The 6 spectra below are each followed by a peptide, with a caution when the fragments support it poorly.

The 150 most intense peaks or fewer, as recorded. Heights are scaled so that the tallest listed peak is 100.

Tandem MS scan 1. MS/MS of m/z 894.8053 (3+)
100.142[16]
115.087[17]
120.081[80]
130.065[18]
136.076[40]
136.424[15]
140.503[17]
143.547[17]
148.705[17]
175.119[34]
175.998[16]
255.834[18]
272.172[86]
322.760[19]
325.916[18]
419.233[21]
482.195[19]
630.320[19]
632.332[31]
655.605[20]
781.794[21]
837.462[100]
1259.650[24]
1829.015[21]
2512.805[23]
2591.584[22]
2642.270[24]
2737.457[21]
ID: HAIPLAYALLSASNPGM(ox)QVVETLNR picked at isotope +1 - 45%; else HAIPLAYALLSASN(deam)PGM(ox)QVVETLNR - 10%; else HAIPLAYALLSASNP(ox)GMQVVETLNR picked at isotope +1 - 5%
Identified fragments (first sequence): 136.076 Y immonium, 175.119 y1, 419.233 b4, 630.320 y11++, 632.332 y5, 837.462 b8, 1259.650 y11

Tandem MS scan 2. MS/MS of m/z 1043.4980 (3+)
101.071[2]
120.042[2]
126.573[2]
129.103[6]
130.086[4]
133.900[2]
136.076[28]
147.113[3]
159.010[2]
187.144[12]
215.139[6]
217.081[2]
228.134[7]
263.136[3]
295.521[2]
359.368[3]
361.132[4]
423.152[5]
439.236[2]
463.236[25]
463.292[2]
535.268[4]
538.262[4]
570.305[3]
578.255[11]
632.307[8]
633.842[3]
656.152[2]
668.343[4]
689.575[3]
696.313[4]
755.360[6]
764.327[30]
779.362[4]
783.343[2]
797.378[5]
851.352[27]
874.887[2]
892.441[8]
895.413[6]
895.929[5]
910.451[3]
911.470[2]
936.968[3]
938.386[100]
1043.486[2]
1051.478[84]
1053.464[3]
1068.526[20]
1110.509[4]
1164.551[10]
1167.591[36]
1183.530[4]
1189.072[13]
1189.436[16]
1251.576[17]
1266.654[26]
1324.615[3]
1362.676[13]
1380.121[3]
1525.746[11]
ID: TIDAHTGTITGVVYSGDTSSIISSGEDGC(cam)VK picked at isotope +1 - 99%
Formula: C130H211N35O52S
Identified fragments: 129.103 y1-H2O, 130.086 y1-NH3, 136.076 Y immonium, 147.113 y1, 187.144 a2, 215.139 b2, 217.081 internal-DT, 263.136 internal-VY, 361.132 internal-SGDT, 423.152 internal-YSGD, 463.236 y4, 538.262 b5, 578.255 y5, 633.842 b13++, 764.327 y7, 779.362 b8-H2O, 797.378 b8, 851.352 y8, 892.441 b9-H2O, 910.451 b9, 938.386 y9, 1051.478 y10, 1068.526 b11, 1164.551 y11, 1167.591 b12, 1251.576 y12, 1266.654 b13

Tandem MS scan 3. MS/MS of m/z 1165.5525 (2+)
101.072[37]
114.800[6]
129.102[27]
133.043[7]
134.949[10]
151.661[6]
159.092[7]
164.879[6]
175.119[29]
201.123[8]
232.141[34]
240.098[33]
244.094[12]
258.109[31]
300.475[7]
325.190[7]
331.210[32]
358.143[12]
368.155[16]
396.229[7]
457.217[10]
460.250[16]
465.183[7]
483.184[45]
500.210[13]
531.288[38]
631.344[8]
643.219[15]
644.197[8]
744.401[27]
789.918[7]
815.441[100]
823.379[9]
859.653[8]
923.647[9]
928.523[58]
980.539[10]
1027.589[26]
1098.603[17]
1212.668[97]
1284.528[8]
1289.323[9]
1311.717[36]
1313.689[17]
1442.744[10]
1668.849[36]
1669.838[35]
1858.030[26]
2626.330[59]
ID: EQQDC(cam)PEMVNAVIANVAEVGR picked at isotope +1 - 99%
Formula: C95H157N29O35S2
Identified fragments: 101.072 Q immonium, 133.043 C(cam) immonium, 175.119 y1, 232.141 y2, 240.098 b2-H2O, 244.094 internal-QD, 258.109 b2, 331.210 y3, 358.143 internal-PEM, 368.155 b3-H2O, 460.250 y4, 483.184 b4-H2O, 531.288 y5, 643.219 b5-H2O, 644.197 b5-NH3, 744.401 y7, 815.441 y8, 928.523 y9, 1027.589 y10, 1212.668 y12

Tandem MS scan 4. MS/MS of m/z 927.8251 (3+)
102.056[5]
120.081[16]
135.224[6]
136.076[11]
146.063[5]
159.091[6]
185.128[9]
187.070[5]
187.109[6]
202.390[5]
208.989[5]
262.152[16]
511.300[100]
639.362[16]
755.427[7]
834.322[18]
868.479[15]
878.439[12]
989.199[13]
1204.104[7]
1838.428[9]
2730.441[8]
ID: ALLGDTALLLSVGELC(cam)TNATQQPPAAR picked at isotope +1 - 60%
Identified fragments: 102.056 E immonium, 185.128 b2, 187.070 internal-GE, 187.109 internal-SV, 511.300 y5, 639.362 y6, 755.427 b8, 868.479 y8

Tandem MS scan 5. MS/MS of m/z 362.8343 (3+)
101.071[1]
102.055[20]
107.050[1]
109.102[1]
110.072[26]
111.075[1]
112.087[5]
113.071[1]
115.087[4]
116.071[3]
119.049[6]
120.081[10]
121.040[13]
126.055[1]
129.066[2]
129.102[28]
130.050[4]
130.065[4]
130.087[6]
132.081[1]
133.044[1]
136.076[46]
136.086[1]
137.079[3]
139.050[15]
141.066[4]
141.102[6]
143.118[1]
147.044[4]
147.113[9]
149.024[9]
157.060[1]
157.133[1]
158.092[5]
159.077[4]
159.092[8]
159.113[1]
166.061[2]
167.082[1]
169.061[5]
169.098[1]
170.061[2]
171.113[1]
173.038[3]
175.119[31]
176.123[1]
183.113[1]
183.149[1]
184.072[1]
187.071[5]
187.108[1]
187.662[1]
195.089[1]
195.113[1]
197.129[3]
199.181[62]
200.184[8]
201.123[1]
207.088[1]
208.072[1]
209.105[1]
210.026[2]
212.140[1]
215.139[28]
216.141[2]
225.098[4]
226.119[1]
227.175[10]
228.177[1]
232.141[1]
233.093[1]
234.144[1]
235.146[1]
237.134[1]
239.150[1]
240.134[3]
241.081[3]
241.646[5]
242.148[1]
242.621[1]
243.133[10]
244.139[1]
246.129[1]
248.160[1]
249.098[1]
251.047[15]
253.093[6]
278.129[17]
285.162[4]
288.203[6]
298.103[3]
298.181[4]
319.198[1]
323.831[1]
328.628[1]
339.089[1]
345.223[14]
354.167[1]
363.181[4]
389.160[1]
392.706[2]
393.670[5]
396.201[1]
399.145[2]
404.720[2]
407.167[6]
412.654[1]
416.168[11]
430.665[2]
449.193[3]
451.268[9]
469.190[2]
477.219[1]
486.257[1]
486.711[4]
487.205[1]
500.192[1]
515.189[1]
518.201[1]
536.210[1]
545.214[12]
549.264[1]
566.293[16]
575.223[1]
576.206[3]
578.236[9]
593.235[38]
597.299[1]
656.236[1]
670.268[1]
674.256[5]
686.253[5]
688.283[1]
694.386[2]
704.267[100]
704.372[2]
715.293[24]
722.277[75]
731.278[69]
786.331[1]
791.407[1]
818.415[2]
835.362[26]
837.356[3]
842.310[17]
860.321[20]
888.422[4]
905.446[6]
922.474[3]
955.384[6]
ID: LWAHEC(cam)NR picked at isotope +1 - 70%
Identified fragments: 102.055 E immonium, 110.072 H immonium, 111.075 H immonium isotope, 112.087 R-NH3 immonium, 133.044 C(cam) immonium, 158.092 y1-NH3, 159.092 W immonium, 175.119 y1, 176.123 y1 isotope, 225.098 y3++, 393.670 y6++, 449.193 y3, 486.711 y7++, 578.236 y4, 715.293 y5, 786.331 y6, 955.384 y7-NH3

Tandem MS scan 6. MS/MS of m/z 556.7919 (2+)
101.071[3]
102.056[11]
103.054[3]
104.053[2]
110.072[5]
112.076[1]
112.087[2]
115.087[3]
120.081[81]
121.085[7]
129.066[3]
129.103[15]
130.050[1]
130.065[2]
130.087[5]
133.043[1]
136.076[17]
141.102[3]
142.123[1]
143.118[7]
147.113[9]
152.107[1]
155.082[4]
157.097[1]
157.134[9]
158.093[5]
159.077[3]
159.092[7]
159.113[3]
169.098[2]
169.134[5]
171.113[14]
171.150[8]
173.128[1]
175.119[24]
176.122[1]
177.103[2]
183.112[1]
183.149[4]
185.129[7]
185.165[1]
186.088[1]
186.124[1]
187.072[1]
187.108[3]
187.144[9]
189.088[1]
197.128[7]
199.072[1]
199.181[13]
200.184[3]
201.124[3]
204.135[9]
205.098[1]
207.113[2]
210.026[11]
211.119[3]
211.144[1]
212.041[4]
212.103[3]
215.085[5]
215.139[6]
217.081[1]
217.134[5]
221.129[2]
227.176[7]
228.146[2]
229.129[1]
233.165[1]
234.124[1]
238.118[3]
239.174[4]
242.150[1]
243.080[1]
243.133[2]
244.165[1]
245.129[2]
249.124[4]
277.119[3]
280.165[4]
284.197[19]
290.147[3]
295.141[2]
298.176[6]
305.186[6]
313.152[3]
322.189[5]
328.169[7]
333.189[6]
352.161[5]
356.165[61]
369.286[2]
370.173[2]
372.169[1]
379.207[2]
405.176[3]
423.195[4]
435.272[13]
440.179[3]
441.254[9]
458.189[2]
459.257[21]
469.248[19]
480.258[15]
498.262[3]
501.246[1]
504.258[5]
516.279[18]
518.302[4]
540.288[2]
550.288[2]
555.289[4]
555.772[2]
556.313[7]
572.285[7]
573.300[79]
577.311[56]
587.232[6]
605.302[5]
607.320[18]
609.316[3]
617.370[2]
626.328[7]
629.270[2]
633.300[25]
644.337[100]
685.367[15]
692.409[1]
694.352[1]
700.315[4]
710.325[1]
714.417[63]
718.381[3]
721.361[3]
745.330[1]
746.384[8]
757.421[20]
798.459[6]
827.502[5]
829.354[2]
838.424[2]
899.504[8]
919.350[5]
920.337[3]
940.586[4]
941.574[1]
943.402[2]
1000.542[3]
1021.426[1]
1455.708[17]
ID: C(pyrocam)VLLAGGPGTGK - 70%
Identified fragments: 129.103 y1-H2O, 130.087 y1-NH3, 147.113 y1, 186.088 internal-AGG, 186.124 y2-H2O, 187.108 y2-NH3, 204.135 y2, 212.103 internal-GGP, 215.085 a2, 242.150 internal-LAG, 243.080 b2, 305.186 y3, 313.152 internal-GPGT, 328.169 a3, 356.165 b3, 441.254 a4, 459.257 y5, 469.248 b4, 516.279 y6, 540.288 b5, 573.300 y7, 626.328 y8-H2O, 644.337 y8, 757.421 y9

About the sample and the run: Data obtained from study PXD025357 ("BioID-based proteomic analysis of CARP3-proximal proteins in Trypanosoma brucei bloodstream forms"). Sampled organism(s): Trypanosoma brucei. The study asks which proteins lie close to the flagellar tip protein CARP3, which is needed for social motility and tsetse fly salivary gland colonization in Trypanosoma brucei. Proteins were proteolysed with trypsin. Instrument of acquisition: Q Exactive. Fragment m/z values are singly charged equivalents where a charge could be assigned, and as recorded otherwise.